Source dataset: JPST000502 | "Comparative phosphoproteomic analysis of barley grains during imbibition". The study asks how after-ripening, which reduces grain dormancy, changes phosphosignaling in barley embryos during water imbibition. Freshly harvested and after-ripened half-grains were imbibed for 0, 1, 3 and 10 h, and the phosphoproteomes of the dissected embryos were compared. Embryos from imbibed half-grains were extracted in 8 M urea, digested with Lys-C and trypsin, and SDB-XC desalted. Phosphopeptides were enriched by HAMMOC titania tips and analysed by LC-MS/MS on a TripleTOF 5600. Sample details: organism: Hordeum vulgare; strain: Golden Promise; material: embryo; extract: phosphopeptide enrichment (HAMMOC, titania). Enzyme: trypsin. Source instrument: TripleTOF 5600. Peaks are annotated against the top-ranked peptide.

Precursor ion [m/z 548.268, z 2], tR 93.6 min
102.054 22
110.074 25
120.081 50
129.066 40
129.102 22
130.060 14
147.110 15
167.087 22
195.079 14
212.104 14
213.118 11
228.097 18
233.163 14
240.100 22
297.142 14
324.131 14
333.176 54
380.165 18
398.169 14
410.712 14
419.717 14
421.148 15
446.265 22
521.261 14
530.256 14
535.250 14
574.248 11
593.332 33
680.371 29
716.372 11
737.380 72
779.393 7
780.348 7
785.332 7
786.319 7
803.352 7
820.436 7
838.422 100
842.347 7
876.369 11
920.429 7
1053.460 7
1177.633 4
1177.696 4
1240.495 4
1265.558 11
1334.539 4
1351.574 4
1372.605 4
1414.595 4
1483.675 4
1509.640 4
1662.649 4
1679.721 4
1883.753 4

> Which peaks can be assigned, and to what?
147.110 (y1) | 333.176 (y3) | 446.265 (y4) | 593.332 (y5) | 680.371 (y6) | 737.380 (y7) | 838.422 (y8) | 419.717 (y8 2+) | 129.102 (y1-H2O) | 410.712 (y8-H2O 2+) | 240.100 (b2-H2O) | 398.169 (b4-H2O) | 803.352 (b8-NH3) | 102.054 (a1) | 120.081 (imm. F)

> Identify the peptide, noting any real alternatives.
EQTGSFLGEK (prob. 0.99)

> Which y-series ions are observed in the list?
y1, y3, y4, y5, y6, y7 and y8.

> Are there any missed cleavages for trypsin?
Zero missed sites.

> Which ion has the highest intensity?
The identity of the m/z 838.422 peak is y8: the last 8 residues (TGSFLGEK), charge 1+.